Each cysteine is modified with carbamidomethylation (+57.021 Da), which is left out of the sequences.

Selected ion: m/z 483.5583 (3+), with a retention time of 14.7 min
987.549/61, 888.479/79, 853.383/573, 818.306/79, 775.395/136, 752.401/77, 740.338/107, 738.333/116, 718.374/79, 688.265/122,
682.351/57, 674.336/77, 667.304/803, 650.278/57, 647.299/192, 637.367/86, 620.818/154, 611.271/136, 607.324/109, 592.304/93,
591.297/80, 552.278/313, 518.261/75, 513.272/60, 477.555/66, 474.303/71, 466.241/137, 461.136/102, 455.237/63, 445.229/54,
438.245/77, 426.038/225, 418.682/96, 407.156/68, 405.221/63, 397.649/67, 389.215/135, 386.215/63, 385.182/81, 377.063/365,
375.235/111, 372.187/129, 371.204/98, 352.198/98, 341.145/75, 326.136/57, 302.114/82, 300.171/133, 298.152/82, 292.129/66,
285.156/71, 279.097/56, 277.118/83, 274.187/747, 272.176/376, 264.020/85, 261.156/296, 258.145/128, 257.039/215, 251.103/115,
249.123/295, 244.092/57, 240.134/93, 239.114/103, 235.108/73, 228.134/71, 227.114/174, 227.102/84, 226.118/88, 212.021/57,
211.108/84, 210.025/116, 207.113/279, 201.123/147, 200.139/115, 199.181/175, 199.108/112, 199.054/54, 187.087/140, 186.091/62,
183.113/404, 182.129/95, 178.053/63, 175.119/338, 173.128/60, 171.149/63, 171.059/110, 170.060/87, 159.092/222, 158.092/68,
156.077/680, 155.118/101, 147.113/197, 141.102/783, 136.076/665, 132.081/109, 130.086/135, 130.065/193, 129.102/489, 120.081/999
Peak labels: {"175.119": "y1 +R", "375.235": "y3 +SL", "474.303": "y4 +V", "637.367": "y5 +Y", "445.229": "y7++ +HD", "611.271": "y10++ +GCD", "228.134": "b2 +QV", "285.156": "b3 +G", "158.092": "y1-NH3", "211.108": "b2-NH3", "397.649": "b7-H2O++", "200.139": "a2", "477.555": "precursor-H2O+++", "136.076": "immonium Y"}
Assignment: QVGCDHDYVSLR, probability 90%
Chemical formula: C60H93N19O21S
Calculated monoisotopic mass: 1447.6514 Da
Explained intensity: 12%
Protein: Ovochymase-1 (OVCH1, Q7RTY7)
Organism: Homo sapiens
Order taken from the database: Q1-V2, C4-D5, H6-D7, S10-L11
Probable second peptide in the scan: IWDYQNK (2+), giving y1 147.113, y2 261.156, b2 300.171, y3 389.215, y4 552.278, y5 667.304, y6 853.383

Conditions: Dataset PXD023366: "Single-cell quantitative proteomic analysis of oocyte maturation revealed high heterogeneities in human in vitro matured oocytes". Sample species: Homo sapiens. Experimental condition: material: oocyte (single cell); time: germinal vesicle stage; treatment: none (immature). The enzyme used for digestion was trypsin. Mass spectrometer: Q Exactive HF. Fragmentation method: HCD.